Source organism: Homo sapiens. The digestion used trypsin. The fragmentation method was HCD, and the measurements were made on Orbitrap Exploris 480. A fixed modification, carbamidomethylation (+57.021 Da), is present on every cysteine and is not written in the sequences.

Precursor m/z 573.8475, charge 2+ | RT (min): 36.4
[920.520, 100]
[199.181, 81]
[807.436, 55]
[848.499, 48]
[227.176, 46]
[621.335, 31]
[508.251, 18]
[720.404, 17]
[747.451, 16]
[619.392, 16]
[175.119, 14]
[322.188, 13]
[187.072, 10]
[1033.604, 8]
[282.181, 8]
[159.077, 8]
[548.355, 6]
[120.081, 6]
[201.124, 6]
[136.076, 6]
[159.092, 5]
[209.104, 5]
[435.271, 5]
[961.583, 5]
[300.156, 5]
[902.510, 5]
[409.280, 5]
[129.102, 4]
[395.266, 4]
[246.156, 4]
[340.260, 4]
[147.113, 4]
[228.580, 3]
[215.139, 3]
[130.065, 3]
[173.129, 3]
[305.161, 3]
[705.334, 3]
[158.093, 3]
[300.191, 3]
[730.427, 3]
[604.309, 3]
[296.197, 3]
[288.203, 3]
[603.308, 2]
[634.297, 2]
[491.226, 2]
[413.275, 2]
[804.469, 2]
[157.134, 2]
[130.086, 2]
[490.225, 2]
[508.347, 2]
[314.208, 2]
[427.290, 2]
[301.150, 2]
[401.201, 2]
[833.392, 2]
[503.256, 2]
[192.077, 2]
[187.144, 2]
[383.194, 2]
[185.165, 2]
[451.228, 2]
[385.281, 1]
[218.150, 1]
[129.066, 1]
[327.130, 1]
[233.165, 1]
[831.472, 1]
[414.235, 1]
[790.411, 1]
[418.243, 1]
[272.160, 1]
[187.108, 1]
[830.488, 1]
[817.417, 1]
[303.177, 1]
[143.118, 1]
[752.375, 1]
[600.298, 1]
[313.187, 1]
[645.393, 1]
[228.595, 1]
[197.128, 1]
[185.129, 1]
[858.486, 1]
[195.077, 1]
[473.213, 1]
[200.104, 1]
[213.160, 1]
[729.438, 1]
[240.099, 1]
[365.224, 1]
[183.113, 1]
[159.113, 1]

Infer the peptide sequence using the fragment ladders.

Taking the precursor at m/z 573.8475 with its charge of 2+, we get a neutral mass of 1145.680 Da.

Stepping through the y ions from the C-terminus, beginning from water plus a proton (19.018):
y1 175.119: +156.101 = R
y2 322.188: +147.069 = F
y3 451.228: +129.040 = E
y4 508.251: +57.023 = G
y5 621.335: +113.084 = L/I
y6 720.404: +99.069 = V
y7 807.436: +87.032 = S
y8 920.520: +113.084 = L/I
y9 1033.604: +113.084 = L/I
Interval from the last y ion to the full peptide (MH+): 113.08 = L/I

b ladder from the N-terminus, baseline proton = 1.007:
b2 227.176: +226.169 = tentatively L/I + L/I
b3 340.260: +113.084 = L/I
b4 427.290: +87.030 = S

The spectrum is assigned to IILSVIGEFR, calculated mass 1145.681 Da. The masses do not tell L from I, so that choice is not read from the ladders.

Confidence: confident
Assignments: 175.12 = y1+, 322.19 = y2+, 451.23 = y3+, 508.25 = y4+, 621.34 = y5+, 720.40 = y6+, 807.44 = y7+, 920.52 = y8+, 1033.60 = y9+, 227.18 = b2+, 340.26 = b3+, 427.29 = b4+, 158.09 = y1-NH3+, 305.16 = y2-NH3+, 491.23 = y4-NH3+, 604.31 = y5-NH3+, 790.41 = y7-NH3+, 902.51 = y8-H2O+, 409.28 = b4-H2O+, 508.35 = b5-H2O+, 199.18 = a2+, 159.11 = int. SV-CO, 173.13 = int. LS-CO, 183.11 = int. LS-H2O, 185.17 = int. VI-CO, 187.11 = int. SV, 201.12 = int. LS, 213.16 = int. VI, 282.18 = int. LSV-H2O, 296.20 = int. ILS-H2O, 300.19 = int. LSV, 314.21 = int. ILS, 413.28 = int. ILSV, 120.08 = imm(F)
Probable co-eluting peptide: DAITQALFLR, charge 2, m/z 574.33; its peaks: 187.07 = b2+, 288.20 = y2+, 300.16 = b3+, 401.20 = b4+, 435.27 = y3+, 548.36 = y4+, 600.30 = b6+, 619.39 = y5+, 747.45 = y6+, 848.50 = y7+, 961.58 = y8+